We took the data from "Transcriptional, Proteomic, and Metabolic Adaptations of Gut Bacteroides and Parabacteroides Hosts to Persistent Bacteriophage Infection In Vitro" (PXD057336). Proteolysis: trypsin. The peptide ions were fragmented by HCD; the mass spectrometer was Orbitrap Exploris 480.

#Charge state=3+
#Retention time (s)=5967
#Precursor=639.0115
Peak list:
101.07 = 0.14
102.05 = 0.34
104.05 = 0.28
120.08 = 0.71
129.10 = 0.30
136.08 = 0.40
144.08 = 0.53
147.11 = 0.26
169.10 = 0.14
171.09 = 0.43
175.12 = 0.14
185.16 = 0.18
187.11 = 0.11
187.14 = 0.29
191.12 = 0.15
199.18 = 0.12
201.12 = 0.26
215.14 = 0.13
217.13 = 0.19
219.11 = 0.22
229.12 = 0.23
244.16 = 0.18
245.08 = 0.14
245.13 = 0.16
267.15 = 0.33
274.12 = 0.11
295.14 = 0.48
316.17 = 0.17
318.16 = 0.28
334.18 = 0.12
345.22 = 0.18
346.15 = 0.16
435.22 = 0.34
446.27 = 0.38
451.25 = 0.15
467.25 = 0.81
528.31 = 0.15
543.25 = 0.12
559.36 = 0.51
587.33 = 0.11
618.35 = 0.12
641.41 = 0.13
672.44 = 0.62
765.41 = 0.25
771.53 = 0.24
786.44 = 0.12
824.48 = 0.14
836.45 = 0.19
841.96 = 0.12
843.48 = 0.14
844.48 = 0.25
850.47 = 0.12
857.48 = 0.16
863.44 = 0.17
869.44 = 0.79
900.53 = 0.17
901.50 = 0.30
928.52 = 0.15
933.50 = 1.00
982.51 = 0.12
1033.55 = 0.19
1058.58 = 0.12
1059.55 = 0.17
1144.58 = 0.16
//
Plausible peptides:
- IC[+57.0215]TVSPIDEEVILTGIR | 0.90
Mods: carbamidomethylation on C2 | Formula: C83H143N21O28S | Calculated monoisotopic mass: 1914.0132 Da | Mass error: -0.3 ppm | Matched intensity: 14% | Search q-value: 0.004 | Neutral mass: 1914.013 Da
Fragment assignments: y6 (672.44); y5 (559.36); y4 (446.27); immonium E (102.05); y3 (345.22); y1 (175.12); b2 (274.12)